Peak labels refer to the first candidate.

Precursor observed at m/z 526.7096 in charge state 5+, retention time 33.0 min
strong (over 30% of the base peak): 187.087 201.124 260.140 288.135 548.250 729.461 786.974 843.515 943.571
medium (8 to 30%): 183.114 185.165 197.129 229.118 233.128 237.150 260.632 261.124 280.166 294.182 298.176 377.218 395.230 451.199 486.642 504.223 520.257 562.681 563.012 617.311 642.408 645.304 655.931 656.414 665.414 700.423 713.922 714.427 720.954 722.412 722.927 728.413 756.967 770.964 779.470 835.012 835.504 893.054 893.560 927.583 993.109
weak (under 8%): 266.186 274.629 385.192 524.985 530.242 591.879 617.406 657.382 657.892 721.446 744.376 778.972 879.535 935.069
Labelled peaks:
183.11,internal VT-H2O
197.13,internal PV
201.12,internal VT
229.12,internal ID
233.13,internal YP-CO
260.14,a2
261.12,internal YP
280.17,internal PVT-H2O
288.14,b2
294.18,internal PPV
298.18,internal PVT
395.23,internal PPVT
451.20,b3
486.64,y12³⁺
520.26,a4
524.99,y13³⁺
530.24,b4-H2O
548.25,b4
562.68,y14³⁺
563.01,y14³⁺+i
591.88,y10²⁺
617.31,a5
617.41,y5
645.30,b5
655.93,y11²⁺
720.95,y12-NH3²⁺
729.46,y12²⁺
744.38,b6
786.97,y13²⁺
835.01,y14-NH3²⁺
843.52,y14²⁺
893.05,y15²⁺
893.56,y15²⁺+i
927.58,y8
935.07,y16-NH3²⁺
943.57,y16²⁺
993.11,y17²⁺
Sequence: TWYPPVTVIDFKVRPGRPFLIK - confident, 99%
Mods: none
Chemical formula: C129H197N31O28
Precursor mass error: +6.5 ppm
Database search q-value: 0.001
Protein's organism: Nitrospira moscoviensis
Precursor neutral mass: 2628.512 Da
Residues whose order the peaks leave open: T1-W2, V13-R14, P15-R17, P18-K22

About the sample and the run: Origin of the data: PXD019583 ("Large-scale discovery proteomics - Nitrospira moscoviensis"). The sample is from Nitrospira moscoviensis. Experimental condition: strain: M-1; genome: NZ_CP011801.1; material: cells; medium: NOB mineral salts medium with nitrite; setting: membrane bioreactor, steady state; extract: membrane protein fraction (DDM solubilised). enzyme=trypsin. These spectra were measured on Q Exactive.